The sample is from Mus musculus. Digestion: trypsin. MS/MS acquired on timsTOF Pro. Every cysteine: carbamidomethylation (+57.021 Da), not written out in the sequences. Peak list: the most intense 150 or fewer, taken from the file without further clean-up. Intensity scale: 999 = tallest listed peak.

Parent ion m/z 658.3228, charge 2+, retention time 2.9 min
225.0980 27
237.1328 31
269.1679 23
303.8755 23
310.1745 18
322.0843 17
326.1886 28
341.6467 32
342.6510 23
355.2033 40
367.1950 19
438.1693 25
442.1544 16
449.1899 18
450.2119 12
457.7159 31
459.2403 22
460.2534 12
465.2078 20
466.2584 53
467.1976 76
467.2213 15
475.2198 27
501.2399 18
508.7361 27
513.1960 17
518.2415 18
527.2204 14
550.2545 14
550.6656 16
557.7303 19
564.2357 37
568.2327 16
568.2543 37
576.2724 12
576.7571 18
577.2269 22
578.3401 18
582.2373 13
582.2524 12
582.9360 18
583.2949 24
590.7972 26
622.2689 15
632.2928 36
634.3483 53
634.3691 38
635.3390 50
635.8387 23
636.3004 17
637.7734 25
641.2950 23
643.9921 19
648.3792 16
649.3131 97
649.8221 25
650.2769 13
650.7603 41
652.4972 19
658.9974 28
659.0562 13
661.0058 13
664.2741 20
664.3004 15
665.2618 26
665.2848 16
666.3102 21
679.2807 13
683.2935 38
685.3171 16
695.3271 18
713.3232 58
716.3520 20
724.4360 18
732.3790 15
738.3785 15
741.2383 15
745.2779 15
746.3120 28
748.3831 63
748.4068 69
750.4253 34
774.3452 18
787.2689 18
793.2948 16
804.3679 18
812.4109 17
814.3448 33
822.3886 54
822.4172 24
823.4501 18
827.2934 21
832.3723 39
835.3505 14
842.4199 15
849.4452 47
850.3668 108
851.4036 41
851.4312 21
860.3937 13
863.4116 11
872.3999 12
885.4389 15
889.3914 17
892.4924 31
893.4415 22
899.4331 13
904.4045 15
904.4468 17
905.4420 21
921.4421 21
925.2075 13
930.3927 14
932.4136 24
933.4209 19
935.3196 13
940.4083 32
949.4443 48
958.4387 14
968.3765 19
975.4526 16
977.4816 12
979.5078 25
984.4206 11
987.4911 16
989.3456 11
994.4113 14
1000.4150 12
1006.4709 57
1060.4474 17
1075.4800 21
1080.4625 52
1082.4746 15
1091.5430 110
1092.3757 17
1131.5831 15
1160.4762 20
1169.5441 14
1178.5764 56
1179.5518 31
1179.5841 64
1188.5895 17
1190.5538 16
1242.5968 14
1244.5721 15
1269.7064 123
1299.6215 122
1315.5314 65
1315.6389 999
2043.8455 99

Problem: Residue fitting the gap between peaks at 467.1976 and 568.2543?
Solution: Here the gap is 101.0567, a match for threonine (T) with its residue mass of 101.0477.

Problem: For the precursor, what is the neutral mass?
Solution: The calculation (m/z − 1.00728) × 2 returns 1314.631 Da.

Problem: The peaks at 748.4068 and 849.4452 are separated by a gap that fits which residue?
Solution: Observed difference: 101.0384. Matching residue: threonine (T). Residue mass: 101.0477.

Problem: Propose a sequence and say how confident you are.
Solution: HSNQTNPAVGYK (high)

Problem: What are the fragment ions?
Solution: 1315.6389 is precursor, 1091.5430 is y10, 850.3668 is b8, 649.3131 is precursor-18(2+), 467.1976 is b4, 748.4068 is y7, 1179.5841 is y11 M+1, 1006.4709 is b10, 1178.5764 is y11, 634.3483 is y6, 466.2584 is y4, 949.4443 is b9, 849.4452 is y8, 832.3723 is b8-18, 568.2543 is b5, 341.6467 is b6(2+), 475.2198 is b9(2+), 225.0980 is b2, 665.2618 is b6-17, 932.4136 is b9-17, 664.2741 is b6-18, 367.1950 is y3, 933.4209 is b9-17 M+1, 310.1745 is y2, 576.7571 is b11-17(2+), 449.1899 is b4-18, 1169.5441 is b11, 977.4816 is y9, 576.2724 is b11-18(2+)

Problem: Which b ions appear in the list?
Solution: b2, b4, b5, b6, b8, b9, b10 and b11.

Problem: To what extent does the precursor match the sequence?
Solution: A theoretical m/z of 658.3231 puts the error at -0.5 ppm.

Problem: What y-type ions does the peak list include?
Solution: y2, y3, y4, y6, y7, y8, y9, y10 and y11.

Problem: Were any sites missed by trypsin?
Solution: None were missed.